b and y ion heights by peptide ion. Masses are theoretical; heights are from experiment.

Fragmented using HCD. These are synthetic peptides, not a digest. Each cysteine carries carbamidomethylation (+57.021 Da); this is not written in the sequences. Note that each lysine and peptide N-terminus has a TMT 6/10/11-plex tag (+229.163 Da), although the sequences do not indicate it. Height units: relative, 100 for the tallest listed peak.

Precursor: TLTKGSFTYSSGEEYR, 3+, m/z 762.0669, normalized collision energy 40
175.119 85 y1
331.218 48 b1
338.182 100 y2
444.302 27 b2
451.807 11 b4²⁺
467.225 27 y3
480.318 10 b5²⁺
523.834 28 b6²⁺
545.350 18 b3
596.267 3 y4
597.368 25 b7²⁺
647.892 49 b8²⁺
653.289 12 y5
729.424 33 b9²⁺
740.321 14 y6
772.940 22 b10²⁺
816.456 9 b11²⁺
827.353 31 y7
844.967 15 b12²⁺
870.426 6 y13²⁺
909.488 19 b13²⁺
920.949 8 y14²⁺
974.009 13 b14²⁺
977.491 14 y15²⁺
990.416 26 y8
1055.541 11 b15²⁺
1091.464 23 y9
1238.532 13 y10
1325.564 9 y11
1382.586 32 y12

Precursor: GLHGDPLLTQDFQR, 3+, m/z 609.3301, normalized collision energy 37
175.119 6 y1
269.171 14 b3²⁺
287.192 4 b1
297.682 6 b4²⁺
303.178 2 y2
355.195 100 b5²⁺
400.276 19 b2
403.722 21 b6²⁺
450.246 15 y3
460.264 7 b7²⁺
537.335 6 b3
565.273 6 y4
594.356 3 b4
693.331 9 y5
709.383 37 b5
794.379 30 y6
806.436 1 b6
907.463 26 y7
919.520 2 b7
1020.547 6 y8
1117.600 11 y9

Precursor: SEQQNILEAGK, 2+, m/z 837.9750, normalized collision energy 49
317.202 73 b1
376.276 19 y1
433.297 28 y2
446.245 100 b2
504.334 26 y3
574.303 56 b3
633.377 13 y4
702.362 37 b4
746.461 7 y5
816.405 47 b5
929.489 7 b6

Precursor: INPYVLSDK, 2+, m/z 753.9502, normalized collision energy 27
343.254 70 b1
376.276 100 y1
457.297 80 b2
491.303 9 y2
525.805 4 y7²⁺
554.350 4 b3
578.335 23 y3
582.827 6 y8²⁺
691.419 32 y4
717.413 16 b4
790.487 11 y5
816.482 25 b5
929.566 11 b6
953.551 7 y6
1050.603 60 y7
1131.625 48 b8
1164.646 46 y8

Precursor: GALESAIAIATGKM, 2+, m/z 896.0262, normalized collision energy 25
287.192 3 b1
358.229 13 b2
471.313 19 b3
507.316 6 y2
564.338 25 y3
600.355 39 b4
665.385 28 y4
687.387 16 b5
736.422 63 y5
758.425 26 b6
821.501 100 b13²⁺
849.507 29 y6
871.509 45 b7
920.544 49 y7
942.546 34 b8
1033.628 16 y8
1055.630 30 b9
1104.665 7 y9
1126.667 12 b10
1191.697 20 y10
1227.715 8 b11
1320.740 6 y11
1433.823 3 y12

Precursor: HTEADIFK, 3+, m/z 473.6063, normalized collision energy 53
184.118 53 b1²⁺
234.642 22 b2²⁺
299.163 7 b3²⁺
334.682 2 b4²⁺
367.229 100 b1
376.276 69 y1
468.277 18 b2
523.344 33 y2
597.319 14 b3
636.428 1 y3
668.357 3 b4
783.383 5 b5

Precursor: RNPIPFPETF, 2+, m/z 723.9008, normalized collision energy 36
166.086 38 y1
267.134 54 y2
386.271 31 b1
404.256 65 b5²⁺
477.790 55 b6²⁺
493.229 70 y4
500.314 24 b2
526.316 27 b7²⁺
590.837 78 b8²⁺
597.367 18 b3
640.298 10 y5
641.361 12 b9²⁺
710.451 100 b4
737.350 14 y6
807.504 12 b5
954.572 93 b6
1180.668 20 b8

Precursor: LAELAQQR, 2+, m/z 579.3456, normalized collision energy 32
175.119 71 y1
303.178 7 y2
343.254 47 b1
414.291 21 b2
431.236 6 y3
502.273 15 y4
543.334 84 b3
615.357 48 y5
656.418 89 b4
727.455 93 b5
815.437 100 y7
855.514 57 b6
983.572 43 b7